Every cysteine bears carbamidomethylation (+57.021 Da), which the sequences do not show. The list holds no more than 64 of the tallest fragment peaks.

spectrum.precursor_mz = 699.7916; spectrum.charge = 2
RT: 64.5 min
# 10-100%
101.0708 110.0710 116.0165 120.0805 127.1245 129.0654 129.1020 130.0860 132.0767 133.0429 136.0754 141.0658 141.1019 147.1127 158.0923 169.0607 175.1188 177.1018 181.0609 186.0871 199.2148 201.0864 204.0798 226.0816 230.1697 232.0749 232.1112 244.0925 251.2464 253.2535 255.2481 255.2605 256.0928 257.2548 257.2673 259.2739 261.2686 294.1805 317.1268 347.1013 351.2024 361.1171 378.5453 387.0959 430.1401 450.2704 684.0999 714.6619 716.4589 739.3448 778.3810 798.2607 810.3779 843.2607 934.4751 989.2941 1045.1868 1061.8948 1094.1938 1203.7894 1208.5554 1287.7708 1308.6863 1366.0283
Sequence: ANQDCAECVGFK
ID confidence: 0.99
Other candidates: nothing close
Mods: only the fixed ones
Formula: C56H87N17O21S2
Theoretical neutral mass: 1397.5704 Da
Intensity explained: 38%
Backbone bonds with an ion: 7 of 11
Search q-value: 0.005
Protein match: Integrin beta (MGAL_10B063818, A0A8B6D8N2)
Position in protein: 825-836
Organism: Mytilus galloprovincialis
Marked peaks:
y1 +K: 147.11
y2 +F: 294.18
y3 +G: 351.20
y4 +V: 450.27
y6 +EC: 739.34
y7 +A: 810.38
b2 +AN: 186.09
y1-H2O: 129.10
y1-NH3: 130.09
b2-NH3: 169.06
a2: 158.09
int CVG: 317.13
int DCA: 347.10
int CAE: 361.12
Imm-Q: 101.07
Imm-F: 120.08
Imm-C(cam): 133.04

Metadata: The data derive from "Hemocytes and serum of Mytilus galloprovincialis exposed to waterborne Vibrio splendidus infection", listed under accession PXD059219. The sample under study is from Mytilus galloprovincialis. Sample conditions: run type: fraction series; material: hemocytes; tmt mix: 5 control and 5 Vibrio splendidus infected pools; fraction: high pH fraction 1. Digestion: trypsin. Recorded on LTQ Orbitrap Elite.